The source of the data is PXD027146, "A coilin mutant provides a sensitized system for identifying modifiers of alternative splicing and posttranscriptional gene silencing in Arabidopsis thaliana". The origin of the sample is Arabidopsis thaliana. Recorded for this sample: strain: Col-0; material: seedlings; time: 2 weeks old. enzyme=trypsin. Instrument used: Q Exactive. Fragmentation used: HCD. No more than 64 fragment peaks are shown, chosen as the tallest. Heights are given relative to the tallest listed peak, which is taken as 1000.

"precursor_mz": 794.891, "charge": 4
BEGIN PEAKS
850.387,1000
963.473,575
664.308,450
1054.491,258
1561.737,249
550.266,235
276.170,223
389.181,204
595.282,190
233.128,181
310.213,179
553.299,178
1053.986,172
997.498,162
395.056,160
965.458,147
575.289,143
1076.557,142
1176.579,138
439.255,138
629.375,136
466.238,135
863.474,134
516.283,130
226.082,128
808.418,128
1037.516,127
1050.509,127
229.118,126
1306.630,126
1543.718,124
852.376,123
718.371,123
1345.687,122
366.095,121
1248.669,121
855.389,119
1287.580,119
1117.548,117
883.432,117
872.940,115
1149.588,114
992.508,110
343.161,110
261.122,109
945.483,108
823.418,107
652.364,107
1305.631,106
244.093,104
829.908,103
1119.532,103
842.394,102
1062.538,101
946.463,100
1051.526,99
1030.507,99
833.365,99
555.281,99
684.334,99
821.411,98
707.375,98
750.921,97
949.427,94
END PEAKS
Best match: FKPLAGTDEASLDSEPLVENVLWNGNMTK picked at isotope +1
Assignment confidence: less likely
Alternative assignments: FKPLAGTDEASLDSEPLVEN[Deamidated]VLWNGNMTK (less likely)
The extra dalton could be deamidation or an isotope peak.
Neutral mass: 3175.535 Da (M+1 peak)
Labelled peaks (best match): y5 550.266, y6 664.308, y7 850.387, y8 963.473, y9 1062.538, y10 1176.579, y11 1305.631, b2 276.170, b10 1030.507, b11 1117.548, b15 1561.737, b16²⁺ 829.908, y7-NH3 833.365, b15-H2O 1543.718, internal PLV 310.213, internal VEN 343.161, internal EPLV 439.255, internal PLVEN 553.299, internal PLAGTD 555.281, internal PLVENV 652.364, y11 isotope 1306.630